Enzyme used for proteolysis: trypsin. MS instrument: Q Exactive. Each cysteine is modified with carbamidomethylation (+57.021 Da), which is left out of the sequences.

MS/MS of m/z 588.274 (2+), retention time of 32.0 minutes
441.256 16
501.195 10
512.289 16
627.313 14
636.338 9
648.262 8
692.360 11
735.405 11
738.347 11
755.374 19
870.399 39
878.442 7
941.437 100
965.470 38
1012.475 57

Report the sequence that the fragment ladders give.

The precursor m/z of 588.274 at charge 2+ translates to a neutral mass of 1174.533 Da.

Take water plus a proton (19.018) as the start and read the y series from the C-terminus:
y? 512.289: +493.271 = unidentified residues
y? 627.313: +115.024 = D
y? 755.374: +128.061 = Q
y? 870.399: +115.025 = D
y? 941.437: +71.038 = A
y? 1012.475: +71.038 = A
Gap between the last y ion and the whole peptide (MH+): 163.07 = Y

From these steps alone: YAADQD[493.271 Da].

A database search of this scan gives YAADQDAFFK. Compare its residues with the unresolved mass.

493.271 Da is AFFK, whose residues add up to 493.269.
Peptide mass: 1174.529 Da (calculated).

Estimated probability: 0.99
Interpreted peaks:
y8	941.437
y9	1012.475
y7	870.399
y6	755.374
y4	512.289
y5	627.313
y6-NH3	738.347